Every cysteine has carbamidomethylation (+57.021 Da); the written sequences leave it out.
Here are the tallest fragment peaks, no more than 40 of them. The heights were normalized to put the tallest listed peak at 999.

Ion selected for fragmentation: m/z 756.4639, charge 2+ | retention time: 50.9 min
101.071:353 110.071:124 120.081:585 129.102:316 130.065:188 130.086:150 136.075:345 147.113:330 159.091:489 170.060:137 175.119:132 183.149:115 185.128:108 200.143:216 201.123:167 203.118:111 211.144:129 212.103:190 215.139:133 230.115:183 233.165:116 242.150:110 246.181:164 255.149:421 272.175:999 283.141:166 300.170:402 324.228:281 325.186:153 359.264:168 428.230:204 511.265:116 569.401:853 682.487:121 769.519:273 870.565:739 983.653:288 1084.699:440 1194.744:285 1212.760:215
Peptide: WLQTITSLPILVK (highly likely); alternatively WLQTITSLPIIVK (less likely)
The I/L forms fit the peaks equally well.
Modifications: none; Precursor mass error: +0.6 ppm; Intensity explained: 75%; Precursor neutral mass: 1510.913 Da; Stretches of unproven order: W1-L2, P9-I10
Fragment assignments (first sequence): 101.071 is imm(Q) | 129.102 is y1-H2O | 130.086 is y1-NH3 | 147.113 is y1 | 159.091 is imm(W) | 183.149 is LP-CO internal | 201.123 is SL internal | 211.144 is LP internal | 212.103 is QT-H2O internal | 215.139 is TI internal | 230.115 is QT internal | 242.150 is LQ internal | 246.181 is y2 | 272.175 is a2 | 300.170 is b2 | 324.228 is LPI internal | 359.264 is y3 | 428.230 is b3 | 511.265 is b4-H2O | 569.401 is y5 | 682.487 is y6 | 769.519 is y7 | 870.565 is y8 | 983.653 is y9 | 1084.699 is y10 | 1194.744 is y11-H2O | 1212.760 is y11

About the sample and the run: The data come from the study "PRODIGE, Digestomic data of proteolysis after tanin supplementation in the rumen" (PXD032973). The sample originates from Medicago x varia. Digestion enzyme: trypsin.